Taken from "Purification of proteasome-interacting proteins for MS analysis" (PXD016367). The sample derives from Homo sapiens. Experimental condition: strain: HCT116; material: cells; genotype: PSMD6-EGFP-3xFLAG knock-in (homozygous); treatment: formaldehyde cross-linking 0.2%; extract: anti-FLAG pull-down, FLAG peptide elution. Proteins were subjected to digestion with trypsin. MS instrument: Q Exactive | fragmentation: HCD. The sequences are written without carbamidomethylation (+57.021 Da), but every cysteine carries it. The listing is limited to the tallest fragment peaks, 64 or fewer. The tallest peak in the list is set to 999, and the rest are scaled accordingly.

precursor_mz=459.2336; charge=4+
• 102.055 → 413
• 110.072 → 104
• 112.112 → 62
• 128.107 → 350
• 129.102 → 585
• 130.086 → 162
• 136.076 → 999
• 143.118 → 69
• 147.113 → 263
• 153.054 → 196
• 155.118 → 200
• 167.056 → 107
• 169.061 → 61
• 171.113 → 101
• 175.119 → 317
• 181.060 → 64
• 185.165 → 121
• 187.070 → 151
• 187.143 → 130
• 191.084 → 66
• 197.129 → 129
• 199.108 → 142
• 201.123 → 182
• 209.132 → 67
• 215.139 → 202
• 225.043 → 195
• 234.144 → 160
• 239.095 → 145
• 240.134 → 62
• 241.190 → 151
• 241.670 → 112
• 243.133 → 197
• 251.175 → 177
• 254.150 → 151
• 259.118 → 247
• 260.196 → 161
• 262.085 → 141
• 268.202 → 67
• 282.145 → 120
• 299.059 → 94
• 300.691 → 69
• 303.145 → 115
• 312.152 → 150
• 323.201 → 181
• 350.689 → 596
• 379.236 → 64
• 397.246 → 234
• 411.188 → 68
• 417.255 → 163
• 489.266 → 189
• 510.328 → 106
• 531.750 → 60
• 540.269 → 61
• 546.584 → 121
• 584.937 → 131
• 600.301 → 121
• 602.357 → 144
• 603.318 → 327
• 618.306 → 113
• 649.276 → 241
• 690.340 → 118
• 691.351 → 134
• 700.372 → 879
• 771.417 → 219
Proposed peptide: (+26.02)-LKEIYENM(+15.99)APGENKR (confidence 0.85)
Modified residues: an acetaldehyde adduct on the N-terminus and oxidation on M8
Explained intensity: 39%
Backbone bonds with an ion: 8 of 14
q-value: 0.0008
Source protein: 26S proteasome non-ATPase regulatory subunit 2 (PSMD2, Q13200)
Residues: 106-120
Species: Homo sapiens
Observed mass: 1832.905 Da
Residues whose order the peaks leave open: L1-K2, Y5-M8, G11-E12, N13-K14
Interpreted peaks: 175.12 y1, 417.26 y3, 209.13 y3^2+, 603.32 y5, 700.37 y6, 350.69 y6^2+, 771.42 y7, 268.20 b2, 397.25 b3, 510.33 b4, 251.18 b2-NH3, 379.24 b3-H2O, 112.11 a1, 102.06 immonium E, 136.08 immonium Y